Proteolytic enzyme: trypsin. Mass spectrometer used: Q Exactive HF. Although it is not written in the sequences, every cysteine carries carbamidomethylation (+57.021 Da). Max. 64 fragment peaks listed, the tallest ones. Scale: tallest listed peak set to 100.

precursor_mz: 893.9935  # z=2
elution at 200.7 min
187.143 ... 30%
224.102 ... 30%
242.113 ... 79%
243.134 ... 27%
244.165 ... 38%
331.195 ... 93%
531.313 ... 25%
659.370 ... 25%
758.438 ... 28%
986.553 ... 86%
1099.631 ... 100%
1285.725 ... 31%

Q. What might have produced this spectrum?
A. {"GTTLESVLEVVQTVSPK": 0.99}

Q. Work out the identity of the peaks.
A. y2 (244.17), y3 (331.20), y5 (531.31), y6 (659.37), y7 (758.44), y9 (986.55), y10 (1099.63), y12 (1285.73), b3-H2O (242.11), internal-LE (243.13)

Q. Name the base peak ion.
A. m/z 1099.631 corresponds to y10, i.e. the last 10 residues (LEVVQTVSPK), charge 1+.

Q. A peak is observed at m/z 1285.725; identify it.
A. The peak at m/z 1285.725 is the ion y12, which here means the last 12 residues (SVLEVVQTVSPK), charge 1+.